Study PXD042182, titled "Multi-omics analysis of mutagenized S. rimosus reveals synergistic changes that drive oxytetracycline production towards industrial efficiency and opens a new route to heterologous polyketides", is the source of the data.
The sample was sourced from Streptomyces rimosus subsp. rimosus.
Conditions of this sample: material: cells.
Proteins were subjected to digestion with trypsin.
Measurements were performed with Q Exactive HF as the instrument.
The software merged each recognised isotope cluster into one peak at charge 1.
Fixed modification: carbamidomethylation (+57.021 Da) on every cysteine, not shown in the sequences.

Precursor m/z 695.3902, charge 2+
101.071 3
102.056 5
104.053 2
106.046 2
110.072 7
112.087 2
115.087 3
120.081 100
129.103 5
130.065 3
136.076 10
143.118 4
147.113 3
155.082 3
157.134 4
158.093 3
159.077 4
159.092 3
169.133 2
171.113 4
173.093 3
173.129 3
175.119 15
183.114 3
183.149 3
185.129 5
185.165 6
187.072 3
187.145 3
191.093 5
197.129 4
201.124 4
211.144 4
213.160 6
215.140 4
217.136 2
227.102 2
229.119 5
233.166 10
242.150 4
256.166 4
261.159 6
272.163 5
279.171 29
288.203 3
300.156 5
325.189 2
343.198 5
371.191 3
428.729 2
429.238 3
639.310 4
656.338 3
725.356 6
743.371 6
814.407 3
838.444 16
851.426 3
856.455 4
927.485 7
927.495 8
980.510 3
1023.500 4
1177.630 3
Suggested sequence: SALQNAASIAALFL
How sure: 0.99
Modifications: none; Share of listed intensity explained: 56%; Backbone bonds with an ion: 7 of 13; Protein: Chaperonin GroEL (groL1, A0ABY3Z162); Taxon: Streptomyces rimosus; Precursor neutral mass: 1388.766 Da
Peaks accounted for:
Imm-Q 101.071
Imm-F 120.081
int AL-CO 157.134
b2+ 159.077
int SI-CO 173.129
int SI-H2O 183.114
int AL 185.129
int SI 201.124
int LQ 242.150
int IAA 256.166
y2-H2O+ 261.159
b3+ 272.163
y2+ 279.171
int AASI 343.198
b7-NH3+ 639.310
b7+ 656.338
b8-H2O+ 725.356
b8+ 743.371
b9-H2O+ 838.444
b9+ 856.455
b10+ 927.485
b11-H2O+ 980.510